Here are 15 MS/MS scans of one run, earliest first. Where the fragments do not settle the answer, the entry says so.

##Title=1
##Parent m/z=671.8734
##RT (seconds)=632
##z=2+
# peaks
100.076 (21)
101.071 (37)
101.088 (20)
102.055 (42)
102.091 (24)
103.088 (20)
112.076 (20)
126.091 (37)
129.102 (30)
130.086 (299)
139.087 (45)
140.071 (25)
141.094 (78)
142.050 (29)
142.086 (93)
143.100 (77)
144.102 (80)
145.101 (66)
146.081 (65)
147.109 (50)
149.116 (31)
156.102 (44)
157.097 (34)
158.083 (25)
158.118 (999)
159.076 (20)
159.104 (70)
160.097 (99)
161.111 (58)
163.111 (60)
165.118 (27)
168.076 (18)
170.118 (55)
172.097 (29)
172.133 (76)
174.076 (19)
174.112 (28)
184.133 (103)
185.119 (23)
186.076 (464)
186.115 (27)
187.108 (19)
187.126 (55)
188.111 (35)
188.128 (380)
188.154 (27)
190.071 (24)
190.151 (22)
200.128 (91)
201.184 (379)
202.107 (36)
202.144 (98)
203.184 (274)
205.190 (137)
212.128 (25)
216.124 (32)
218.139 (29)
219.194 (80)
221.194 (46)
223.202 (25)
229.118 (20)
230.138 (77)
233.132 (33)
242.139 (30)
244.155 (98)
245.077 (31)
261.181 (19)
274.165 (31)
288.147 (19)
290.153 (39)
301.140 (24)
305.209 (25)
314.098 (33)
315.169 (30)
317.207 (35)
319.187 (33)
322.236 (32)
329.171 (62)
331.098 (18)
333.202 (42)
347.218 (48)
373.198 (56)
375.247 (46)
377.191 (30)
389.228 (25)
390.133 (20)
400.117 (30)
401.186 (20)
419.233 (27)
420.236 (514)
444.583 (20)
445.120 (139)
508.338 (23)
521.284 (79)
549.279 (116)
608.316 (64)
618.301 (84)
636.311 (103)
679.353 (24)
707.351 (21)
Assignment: (itraq8)-DESAQGK(itraq8), 0.90
Modified residues: an iTRAQ 8-plex tag on the N-terminus and an iTRAQ 8-plex tag on K7
Peaks accounted for: 101.071: imm(Q), 102.055: imm(E), 305.209: intact tag, 420.236: b1, 508.338: y2, 521.284: a2, 549.279: b2, 608.316: a3, 618.301: b3-H2O, 636.311: b3, 679.353: a4, 707.351: b4

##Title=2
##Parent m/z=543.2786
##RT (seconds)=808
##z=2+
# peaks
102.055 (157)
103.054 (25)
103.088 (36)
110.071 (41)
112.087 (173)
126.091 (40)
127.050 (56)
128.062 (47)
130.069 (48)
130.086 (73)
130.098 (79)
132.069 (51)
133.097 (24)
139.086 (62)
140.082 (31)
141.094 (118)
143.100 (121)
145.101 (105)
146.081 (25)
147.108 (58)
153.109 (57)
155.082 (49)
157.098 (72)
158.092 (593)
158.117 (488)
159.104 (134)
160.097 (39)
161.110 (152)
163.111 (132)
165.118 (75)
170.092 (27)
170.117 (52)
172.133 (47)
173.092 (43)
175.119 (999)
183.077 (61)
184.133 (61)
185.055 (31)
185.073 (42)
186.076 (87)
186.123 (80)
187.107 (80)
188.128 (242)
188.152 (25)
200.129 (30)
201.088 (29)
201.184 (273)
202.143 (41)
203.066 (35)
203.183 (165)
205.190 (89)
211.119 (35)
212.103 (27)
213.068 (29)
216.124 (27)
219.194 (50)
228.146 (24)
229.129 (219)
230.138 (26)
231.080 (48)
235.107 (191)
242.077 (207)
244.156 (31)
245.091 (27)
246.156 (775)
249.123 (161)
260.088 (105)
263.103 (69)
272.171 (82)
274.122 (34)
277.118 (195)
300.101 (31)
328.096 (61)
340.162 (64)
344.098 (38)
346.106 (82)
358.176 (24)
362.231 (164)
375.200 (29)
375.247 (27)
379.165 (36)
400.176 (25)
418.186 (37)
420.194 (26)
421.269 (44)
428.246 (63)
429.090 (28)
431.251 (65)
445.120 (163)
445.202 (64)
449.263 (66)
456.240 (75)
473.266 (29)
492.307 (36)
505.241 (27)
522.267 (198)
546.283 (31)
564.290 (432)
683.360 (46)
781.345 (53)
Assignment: (itraq8)-GSDFEAR, 0.90
Modified residues: an iTRAQ 8-plex tag on the N-terminus
Peaks accounted for: 102.055: imm(E), 112.087: imm(R-NH3), 158.092: y1-NH3, 175.119: y1, 228.146: y2-H2O, 229.129: y2-NH3, 246.156: y2, 358.176: y3-NH3, 362.231: b1, 375.200: y3, 421.269: a2, 431.251: b2-H2O, 449.263: b2, 505.241: y4-NH3, 522.267: y4, 546.283: b3-H2O, 564.290: b3

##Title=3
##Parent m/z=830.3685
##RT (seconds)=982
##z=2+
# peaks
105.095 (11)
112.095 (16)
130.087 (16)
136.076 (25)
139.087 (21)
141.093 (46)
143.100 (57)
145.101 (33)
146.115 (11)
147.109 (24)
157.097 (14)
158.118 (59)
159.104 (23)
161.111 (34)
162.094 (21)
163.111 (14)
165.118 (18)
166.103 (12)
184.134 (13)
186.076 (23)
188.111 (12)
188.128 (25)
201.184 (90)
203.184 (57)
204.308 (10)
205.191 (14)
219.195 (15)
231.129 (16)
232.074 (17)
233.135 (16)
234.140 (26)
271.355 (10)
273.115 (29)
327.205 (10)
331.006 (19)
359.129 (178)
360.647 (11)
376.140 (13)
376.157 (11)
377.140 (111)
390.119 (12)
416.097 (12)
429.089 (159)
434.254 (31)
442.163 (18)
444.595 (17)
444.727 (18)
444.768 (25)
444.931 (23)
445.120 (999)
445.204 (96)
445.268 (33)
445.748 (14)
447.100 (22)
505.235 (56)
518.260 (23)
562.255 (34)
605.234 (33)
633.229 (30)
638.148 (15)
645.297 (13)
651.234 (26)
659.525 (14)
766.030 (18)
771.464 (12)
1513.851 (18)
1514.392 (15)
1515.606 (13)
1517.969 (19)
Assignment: unidentified

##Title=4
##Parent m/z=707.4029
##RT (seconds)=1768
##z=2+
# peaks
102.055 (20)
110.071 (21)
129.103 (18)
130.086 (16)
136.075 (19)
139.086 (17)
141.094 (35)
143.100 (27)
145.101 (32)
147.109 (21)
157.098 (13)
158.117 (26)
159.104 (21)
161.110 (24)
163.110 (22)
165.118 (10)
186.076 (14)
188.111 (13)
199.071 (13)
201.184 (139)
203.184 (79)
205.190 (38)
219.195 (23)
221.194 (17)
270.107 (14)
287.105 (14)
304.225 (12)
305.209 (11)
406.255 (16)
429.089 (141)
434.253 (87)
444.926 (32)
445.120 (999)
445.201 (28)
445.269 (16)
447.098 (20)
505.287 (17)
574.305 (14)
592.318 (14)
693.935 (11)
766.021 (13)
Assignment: unassigned

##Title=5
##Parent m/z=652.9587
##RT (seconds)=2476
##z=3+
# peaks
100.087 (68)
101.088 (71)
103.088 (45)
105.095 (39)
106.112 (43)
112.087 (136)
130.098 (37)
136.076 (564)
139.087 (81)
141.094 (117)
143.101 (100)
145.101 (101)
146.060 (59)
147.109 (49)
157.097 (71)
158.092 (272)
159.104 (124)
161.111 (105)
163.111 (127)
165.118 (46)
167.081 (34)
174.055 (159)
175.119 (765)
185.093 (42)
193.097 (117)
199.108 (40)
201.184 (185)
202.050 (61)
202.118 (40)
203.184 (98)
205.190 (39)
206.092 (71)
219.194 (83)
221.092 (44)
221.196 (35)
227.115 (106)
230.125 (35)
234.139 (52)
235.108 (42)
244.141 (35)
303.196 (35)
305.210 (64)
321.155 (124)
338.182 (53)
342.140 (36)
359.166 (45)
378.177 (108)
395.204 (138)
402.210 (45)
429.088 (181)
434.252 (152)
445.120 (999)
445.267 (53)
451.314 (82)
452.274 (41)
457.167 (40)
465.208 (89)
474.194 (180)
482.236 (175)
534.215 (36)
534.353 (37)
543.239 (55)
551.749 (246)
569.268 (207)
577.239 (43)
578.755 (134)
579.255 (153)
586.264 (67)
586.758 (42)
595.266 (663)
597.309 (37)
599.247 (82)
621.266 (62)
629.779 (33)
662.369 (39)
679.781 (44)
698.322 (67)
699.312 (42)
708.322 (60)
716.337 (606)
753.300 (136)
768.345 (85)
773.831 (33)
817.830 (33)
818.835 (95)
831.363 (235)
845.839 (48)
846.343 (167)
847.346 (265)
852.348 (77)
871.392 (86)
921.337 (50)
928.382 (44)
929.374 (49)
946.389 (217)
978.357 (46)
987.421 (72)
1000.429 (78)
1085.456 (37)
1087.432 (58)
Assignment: unassigned

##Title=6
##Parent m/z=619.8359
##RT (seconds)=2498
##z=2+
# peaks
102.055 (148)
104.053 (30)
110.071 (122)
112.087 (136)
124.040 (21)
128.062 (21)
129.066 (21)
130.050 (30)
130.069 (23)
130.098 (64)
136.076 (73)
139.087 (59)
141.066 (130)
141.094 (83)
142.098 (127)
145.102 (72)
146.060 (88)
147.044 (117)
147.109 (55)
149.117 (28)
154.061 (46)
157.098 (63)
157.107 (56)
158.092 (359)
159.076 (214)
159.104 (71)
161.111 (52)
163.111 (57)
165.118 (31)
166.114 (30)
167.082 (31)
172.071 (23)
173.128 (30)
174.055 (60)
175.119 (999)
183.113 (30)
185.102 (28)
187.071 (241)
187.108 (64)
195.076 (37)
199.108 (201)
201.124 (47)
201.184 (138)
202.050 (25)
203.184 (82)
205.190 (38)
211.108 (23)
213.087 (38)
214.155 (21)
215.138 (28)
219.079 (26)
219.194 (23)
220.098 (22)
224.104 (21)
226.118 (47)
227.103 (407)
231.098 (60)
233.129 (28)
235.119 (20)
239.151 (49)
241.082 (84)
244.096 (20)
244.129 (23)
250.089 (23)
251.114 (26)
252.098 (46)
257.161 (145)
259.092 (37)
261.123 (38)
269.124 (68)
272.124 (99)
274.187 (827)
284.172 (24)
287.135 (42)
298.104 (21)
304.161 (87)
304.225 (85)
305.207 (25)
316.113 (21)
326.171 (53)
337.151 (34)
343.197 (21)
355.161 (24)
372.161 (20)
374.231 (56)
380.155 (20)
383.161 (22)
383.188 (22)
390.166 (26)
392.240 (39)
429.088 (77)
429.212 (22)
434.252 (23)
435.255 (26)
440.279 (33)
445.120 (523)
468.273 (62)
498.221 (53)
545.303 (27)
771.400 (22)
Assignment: (itraq8)-YPEVGDVR, 0.65; else other, 0.35
Peaks accounted for: 102.055: imm(E), 112.087: imm(R-NH3), 136.076: imm(Y), 157.107: y1-H2O, 158.092: y1-NH3, 175.119: y1, 257.161: y2-NH3, 272.124: int VGD, 274.187: y2, 326.171: int PEV, 383.188: int PEVG, 429.212: y4-NH3, 440.279: a1, 468.273: b1, 498.221: int PEVGD, 545.303: y5, 771.400: y7

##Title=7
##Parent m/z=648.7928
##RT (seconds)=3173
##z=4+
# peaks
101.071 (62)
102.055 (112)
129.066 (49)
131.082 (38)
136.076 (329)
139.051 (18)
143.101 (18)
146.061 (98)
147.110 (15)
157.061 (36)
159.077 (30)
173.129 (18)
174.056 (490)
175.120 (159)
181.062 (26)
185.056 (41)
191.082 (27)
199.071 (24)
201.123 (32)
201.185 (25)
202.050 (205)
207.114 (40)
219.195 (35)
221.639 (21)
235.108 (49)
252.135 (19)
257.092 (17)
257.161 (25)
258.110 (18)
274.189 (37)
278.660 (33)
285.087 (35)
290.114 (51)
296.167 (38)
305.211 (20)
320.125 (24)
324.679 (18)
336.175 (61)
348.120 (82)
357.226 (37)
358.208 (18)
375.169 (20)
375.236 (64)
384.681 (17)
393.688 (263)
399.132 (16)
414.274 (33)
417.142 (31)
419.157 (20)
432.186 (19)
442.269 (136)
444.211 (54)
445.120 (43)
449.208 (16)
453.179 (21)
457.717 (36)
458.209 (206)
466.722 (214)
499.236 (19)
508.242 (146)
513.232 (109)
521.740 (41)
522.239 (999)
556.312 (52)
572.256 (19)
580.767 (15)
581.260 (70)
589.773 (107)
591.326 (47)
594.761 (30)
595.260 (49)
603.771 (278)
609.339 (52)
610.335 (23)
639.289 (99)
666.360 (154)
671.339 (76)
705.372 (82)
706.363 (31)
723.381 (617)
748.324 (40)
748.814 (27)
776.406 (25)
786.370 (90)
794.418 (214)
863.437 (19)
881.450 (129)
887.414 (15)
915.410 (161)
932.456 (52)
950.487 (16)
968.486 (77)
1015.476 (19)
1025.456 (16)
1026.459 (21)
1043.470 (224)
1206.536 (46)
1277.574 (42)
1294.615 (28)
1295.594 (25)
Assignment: unassigned

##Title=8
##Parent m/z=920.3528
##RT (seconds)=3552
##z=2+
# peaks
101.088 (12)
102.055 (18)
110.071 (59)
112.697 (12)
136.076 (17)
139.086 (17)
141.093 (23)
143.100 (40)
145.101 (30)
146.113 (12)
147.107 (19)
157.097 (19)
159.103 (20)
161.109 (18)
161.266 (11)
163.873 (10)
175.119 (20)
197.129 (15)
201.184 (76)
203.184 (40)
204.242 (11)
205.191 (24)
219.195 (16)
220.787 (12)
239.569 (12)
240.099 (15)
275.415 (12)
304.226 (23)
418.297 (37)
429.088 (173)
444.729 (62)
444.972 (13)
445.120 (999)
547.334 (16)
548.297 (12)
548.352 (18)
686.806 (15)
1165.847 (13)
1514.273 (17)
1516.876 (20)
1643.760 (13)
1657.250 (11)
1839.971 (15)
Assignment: no peptide assigned

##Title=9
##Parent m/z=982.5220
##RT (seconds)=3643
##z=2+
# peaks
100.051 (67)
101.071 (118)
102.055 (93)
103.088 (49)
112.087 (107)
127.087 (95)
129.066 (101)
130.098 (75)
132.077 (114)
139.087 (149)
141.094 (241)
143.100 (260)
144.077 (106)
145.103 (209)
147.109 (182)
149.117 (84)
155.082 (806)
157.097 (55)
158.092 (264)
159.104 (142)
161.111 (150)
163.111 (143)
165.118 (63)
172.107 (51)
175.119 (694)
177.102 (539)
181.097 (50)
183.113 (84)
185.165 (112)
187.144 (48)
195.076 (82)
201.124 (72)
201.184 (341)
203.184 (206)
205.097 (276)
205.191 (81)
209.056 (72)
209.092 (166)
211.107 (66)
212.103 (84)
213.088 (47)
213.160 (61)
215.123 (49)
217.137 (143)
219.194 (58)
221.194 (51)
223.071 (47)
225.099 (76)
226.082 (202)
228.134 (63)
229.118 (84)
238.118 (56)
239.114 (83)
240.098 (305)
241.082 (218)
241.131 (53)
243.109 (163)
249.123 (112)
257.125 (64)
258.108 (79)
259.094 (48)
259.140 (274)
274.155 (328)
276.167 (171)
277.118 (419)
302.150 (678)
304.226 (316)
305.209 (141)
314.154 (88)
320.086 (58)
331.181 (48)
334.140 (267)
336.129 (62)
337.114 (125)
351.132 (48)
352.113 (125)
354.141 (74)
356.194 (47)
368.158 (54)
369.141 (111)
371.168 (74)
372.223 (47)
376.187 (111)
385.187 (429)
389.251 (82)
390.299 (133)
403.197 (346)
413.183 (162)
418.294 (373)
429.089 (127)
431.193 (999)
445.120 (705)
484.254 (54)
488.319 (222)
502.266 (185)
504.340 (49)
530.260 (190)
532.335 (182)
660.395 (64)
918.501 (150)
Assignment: (itraq8)-INQQEEPGFEVITR, 0.99
Modified residues: an iTRAQ 8-plex tag on the N-terminus
Peaks accounted for: 101.071: imm(Q), 102.055: imm(E), 112.087: imm(R-NH3), 158.092: y1-NH3, 175.119: y1, 259.140: y2-NH3, 276.167: y2, 305.209: intact tag, 372.223: y3-NH3, 389.251: y3, 390.299: a1, 418.294: b1, 488.319: y4, 504.340: a2, 532.335: b2, 660.395: b3, 918.501: y8

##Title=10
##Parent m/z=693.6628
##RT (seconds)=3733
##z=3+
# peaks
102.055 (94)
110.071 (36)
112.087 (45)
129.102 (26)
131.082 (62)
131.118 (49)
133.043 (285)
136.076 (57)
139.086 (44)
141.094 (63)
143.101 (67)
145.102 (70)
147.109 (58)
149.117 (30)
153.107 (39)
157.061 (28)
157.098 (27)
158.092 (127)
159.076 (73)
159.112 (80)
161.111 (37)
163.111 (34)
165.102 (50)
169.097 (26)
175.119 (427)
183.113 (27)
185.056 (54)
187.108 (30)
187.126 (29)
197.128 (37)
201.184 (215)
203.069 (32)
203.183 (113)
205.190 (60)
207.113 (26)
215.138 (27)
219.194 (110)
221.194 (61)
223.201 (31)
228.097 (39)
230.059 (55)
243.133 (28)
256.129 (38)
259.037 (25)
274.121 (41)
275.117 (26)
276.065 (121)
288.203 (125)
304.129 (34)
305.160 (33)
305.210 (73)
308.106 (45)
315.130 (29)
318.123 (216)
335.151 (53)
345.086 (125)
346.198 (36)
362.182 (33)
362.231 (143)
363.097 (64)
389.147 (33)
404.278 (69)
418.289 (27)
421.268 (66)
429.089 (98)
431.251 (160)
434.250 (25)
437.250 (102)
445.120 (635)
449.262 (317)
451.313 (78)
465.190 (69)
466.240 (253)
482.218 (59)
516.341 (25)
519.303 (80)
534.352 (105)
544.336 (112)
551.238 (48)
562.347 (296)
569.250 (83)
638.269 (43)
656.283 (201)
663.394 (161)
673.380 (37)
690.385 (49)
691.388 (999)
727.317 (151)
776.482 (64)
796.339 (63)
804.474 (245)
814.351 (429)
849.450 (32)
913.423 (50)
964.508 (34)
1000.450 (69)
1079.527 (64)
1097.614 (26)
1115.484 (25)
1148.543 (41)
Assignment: (itraq8)-GSLELC(cam)DSVSASSFC(cam)R, 0.99
Modified residues: an iTRAQ 8-plex tag on the N-terminus, carbamidomethylation on C6 and carbamidomethylation on C15
Peaks accounted for: 102.055: imm(E), 112.087: imm(R-NH3), 131.082: int SA-CO, 133.043: imm(C(cam)), 158.092: y1-NH3, 159.076: int SA, 159.112: int SV-CO, 169.097: int SV-H2O, 175.119: y1, 185.056: int DS-H2O, 187.108: int SV, 203.069: int DS, 215.138: int LE-CO, 243.133: int LE, 274.121: int LC(cam), 276.065: int C(cam)D, 305.210: intact tag, 308.106: int FC(cam), 318.123: y2-NH3, 335.151: y2, 345.086: int C(cam)DS-H2O, 362.231: b1, 363.097: int C(cam)DS, 389.147: int LC(cam)D, 421.268: a2, 431.251: b2-H2O, 449.262: b2, 465.190: y3-NH3, 482.218: y3, 534.352: a3, 544.336: b3-H2O, 551.238: y4-H2O, 562.347: b3, 569.250: y4, 638.269: y11^2, 656.283: y5, 663.394: a4, 673.380: b4-H2O, 691.388: b4, 727.317: y6, 776.482: a5, 796.339: y7-H2O, 804.474: b5, 814.351: y7, 913.423: y8, 964.508: b6, 1000.450: y9, 1079.527: b7, 1115.484: y10, 1148.543: b8-H2O

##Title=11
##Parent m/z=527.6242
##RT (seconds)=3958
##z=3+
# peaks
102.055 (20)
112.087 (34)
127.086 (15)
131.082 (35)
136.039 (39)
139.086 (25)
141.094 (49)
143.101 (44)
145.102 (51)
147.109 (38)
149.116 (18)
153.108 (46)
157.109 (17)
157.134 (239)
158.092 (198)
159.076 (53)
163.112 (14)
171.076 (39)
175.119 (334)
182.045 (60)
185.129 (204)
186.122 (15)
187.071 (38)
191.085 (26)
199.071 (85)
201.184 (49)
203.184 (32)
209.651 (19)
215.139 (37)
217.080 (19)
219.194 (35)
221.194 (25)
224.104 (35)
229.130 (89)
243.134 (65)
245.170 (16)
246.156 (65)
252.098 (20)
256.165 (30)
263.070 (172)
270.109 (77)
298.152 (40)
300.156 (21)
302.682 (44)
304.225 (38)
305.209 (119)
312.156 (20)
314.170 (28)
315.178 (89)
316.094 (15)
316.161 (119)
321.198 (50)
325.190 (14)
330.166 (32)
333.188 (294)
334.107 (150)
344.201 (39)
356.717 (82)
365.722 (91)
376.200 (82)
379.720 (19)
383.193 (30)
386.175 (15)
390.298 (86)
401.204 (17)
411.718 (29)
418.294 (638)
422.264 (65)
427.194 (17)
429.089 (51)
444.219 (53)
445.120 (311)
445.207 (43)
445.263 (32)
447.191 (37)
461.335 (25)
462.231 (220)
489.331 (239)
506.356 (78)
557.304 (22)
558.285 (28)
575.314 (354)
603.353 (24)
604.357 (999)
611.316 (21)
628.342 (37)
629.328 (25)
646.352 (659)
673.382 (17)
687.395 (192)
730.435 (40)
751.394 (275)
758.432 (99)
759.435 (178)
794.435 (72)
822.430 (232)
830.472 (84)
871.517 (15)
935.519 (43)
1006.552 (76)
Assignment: (itraq8)-LADM(ox)ALALESAR, 0.99
Modified residues: an iTRAQ 8-plex tag on the N-terminus and oxidation on M4
Peaks accounted for: 102.055: imm(E), 112.087: imm(R-NH3), 131.082: int SA-CO, 157.109: y1-H2O, 157.134: int AL-CO, 158.092: y1-NH3, 159.076: int SA, 175.119: y1, 185.129: int AL, 187.071: int AD, 199.071: int ES-H2O, 215.139: int LE-CO, 217.080: int ES, 229.130: y2-NH3, 243.134: int LE, 246.156: y2, 256.165: int ALA, 263.070: int DM(ox), 305.209: intact tag, 312.156: int LES-H2O, 314.170: int ALE, 315.178: y3-H2O, 316.161: y3-NH3, 330.166: int LES, 333.188: y3, 334.107: int ADM(ox), 390.298: a1, 401.204: int ALES, 418.294: b1, 444.219: y4-H2O, 445.207: y4-NH3, 447.191: int DM(ox)AL, 461.335: a2, 462.231: y4, 489.331: b2, 557.304: y5-H2O, 558.285: y5-NH3, 575.314: y5, 604.357: b3, 628.342: y6-H2O, 629.328: y6-NH3, 646.352: y6, 687.395: b4-CH4SO, 751.394: b4, 758.432: b5-CH4SO, 759.435: y7, 794.435: a5, 822.430: b5, 830.472: y8, 871.517: b6-CH4SO, 935.519: b6, 1006.552: b7

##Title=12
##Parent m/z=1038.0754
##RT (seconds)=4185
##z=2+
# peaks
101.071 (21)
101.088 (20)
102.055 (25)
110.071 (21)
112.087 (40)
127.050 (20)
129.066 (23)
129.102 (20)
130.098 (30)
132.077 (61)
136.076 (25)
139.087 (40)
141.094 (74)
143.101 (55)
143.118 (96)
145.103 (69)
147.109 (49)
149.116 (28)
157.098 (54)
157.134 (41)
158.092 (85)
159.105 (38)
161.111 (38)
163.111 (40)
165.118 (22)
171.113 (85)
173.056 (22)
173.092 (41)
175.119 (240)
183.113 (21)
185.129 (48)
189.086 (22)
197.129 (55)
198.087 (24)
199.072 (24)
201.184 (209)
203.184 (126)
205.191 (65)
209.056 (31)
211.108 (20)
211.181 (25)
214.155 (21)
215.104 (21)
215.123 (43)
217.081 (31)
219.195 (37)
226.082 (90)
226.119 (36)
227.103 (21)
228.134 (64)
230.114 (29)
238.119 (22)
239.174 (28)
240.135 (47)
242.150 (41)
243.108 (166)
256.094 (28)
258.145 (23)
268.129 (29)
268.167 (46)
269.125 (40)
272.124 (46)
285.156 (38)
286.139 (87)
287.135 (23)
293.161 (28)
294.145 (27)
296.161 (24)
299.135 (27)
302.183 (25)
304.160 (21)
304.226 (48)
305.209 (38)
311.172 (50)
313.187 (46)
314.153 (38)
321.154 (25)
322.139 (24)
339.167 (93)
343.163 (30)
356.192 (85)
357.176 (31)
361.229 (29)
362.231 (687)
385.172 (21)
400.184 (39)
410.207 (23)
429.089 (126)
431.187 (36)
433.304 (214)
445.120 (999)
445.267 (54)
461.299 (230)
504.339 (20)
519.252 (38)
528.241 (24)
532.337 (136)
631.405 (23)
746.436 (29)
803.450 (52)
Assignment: (itraq8)-GVAVDGLNQLAITAGSER, 0.99
Modified residues: an iTRAQ 8-plex tag on the N-terminus
Peaks accounted for: 101.071: imm(Q), 102.055: imm(E), 112.087: imm(R-NH3), 158.092: y1-NH3, 175.119: y1, 230.114: int TAG, 272.124: int VDG, 285.156: int GLN, 286.139: int AVD, 287.135: y2-NH3, 304.160: y2, 305.209: intact tag, 313.187: int QLA, 343.163: int AVDG, 356.192: int LNQ, 362.231: b1, 400.184: int DGLN, 431.187: y4-NH3, 433.304: a2, 461.299: b2, 504.339: a3, 519.252: y5, 532.337: b3, 631.405: b4, 746.436: b5, 803.450: b6

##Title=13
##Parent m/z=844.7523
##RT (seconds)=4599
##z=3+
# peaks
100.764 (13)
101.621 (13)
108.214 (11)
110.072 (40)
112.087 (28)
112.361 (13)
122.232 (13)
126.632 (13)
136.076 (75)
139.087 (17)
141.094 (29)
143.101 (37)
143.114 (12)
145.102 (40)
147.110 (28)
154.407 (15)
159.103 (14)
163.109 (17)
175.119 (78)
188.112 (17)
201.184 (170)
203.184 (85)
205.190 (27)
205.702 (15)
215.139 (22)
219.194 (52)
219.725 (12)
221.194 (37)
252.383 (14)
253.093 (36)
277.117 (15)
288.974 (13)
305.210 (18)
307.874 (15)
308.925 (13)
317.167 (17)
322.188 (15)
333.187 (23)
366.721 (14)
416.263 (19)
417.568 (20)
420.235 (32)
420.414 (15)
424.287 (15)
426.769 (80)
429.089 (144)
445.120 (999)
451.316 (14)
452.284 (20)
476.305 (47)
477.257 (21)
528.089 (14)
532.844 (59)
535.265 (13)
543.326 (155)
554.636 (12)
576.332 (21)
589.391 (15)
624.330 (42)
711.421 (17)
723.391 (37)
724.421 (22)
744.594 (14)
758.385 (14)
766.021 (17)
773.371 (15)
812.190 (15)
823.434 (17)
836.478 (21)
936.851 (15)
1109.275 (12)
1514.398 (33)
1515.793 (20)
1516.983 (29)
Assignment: unassigned

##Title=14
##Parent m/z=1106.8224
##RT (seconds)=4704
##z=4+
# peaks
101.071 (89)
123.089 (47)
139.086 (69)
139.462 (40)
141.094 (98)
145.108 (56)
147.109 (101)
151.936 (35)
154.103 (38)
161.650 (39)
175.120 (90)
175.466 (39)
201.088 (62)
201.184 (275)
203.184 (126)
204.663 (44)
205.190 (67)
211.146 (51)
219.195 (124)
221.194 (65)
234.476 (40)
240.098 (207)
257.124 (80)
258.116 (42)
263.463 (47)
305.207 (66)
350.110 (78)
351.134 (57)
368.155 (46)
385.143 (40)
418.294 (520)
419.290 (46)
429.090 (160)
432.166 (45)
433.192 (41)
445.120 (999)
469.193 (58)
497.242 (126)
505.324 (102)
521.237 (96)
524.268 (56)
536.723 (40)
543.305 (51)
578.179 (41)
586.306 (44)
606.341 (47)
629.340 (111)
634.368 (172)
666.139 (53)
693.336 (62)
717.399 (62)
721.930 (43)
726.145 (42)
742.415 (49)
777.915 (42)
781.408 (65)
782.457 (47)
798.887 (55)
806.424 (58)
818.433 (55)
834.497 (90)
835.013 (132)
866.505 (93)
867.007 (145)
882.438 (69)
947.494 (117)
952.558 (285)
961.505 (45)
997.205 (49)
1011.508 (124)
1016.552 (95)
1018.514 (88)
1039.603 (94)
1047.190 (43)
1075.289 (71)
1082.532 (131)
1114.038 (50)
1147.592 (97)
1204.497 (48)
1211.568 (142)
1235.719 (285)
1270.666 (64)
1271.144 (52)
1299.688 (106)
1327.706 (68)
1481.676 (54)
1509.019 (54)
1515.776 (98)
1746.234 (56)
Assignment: no peptide assigned

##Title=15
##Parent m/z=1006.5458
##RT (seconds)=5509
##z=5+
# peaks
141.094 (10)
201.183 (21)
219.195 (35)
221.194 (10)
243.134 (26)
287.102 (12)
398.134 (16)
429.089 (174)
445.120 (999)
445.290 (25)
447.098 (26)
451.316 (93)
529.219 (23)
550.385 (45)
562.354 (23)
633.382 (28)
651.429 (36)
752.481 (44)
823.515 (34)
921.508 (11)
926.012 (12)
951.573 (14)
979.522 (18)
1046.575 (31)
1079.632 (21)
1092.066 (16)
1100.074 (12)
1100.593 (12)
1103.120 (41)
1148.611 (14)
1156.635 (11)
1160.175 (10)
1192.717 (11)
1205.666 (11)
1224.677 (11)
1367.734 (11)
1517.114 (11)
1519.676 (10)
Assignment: no reliable match

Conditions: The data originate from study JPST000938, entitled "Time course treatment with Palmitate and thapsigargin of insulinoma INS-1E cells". The biological material was derived from Rattus rattus. Conditions of this sample: material: INS-1E insulinoma cells; strain: INS-1E. The protease here was trypsin. Instrument: LTQ Orbitrap Velos (fragmentation by HCD).